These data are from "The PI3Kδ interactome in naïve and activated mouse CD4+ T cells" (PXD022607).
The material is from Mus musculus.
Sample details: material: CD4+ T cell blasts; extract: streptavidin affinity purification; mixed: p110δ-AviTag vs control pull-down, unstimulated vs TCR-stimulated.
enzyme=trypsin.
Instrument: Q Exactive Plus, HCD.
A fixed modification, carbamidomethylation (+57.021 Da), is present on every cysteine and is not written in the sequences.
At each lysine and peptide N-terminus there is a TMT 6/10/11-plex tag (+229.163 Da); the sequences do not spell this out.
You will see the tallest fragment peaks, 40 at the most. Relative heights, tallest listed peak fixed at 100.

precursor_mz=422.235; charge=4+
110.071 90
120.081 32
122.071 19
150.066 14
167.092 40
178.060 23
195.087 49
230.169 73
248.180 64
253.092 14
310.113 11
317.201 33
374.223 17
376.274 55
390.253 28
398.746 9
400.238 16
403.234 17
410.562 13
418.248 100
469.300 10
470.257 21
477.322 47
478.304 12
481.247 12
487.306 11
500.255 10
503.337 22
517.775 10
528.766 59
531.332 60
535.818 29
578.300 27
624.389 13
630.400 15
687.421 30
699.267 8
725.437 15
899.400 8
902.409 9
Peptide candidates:
#1 STLVGHDTFTK and a sodium ion in place of a proton (+21.982 Da), position not fixed by the fragments (prob. 0.90)
Protein match: Streptavidin (P22629)
Position in protein: 146-156
Species: Streptomyces avidinii
Annotated peaks:
376.274: y1+
477.322: y2+
624.389: y3+
725.437: y4+
500.255: y6++
528.766: y7++
578.300: y8++
317.201: b1+
418.248: b2+
531.332: b3+
630.400: b4+
687.421: b5+
481.247: b7++
400.238: b2-H2O+
390.253: a2+
503.337: a3+
167.092: GH-CO internal
195.087: GH internal
110.071: imm. H
120.081: imm. F
230.169: cleaved tag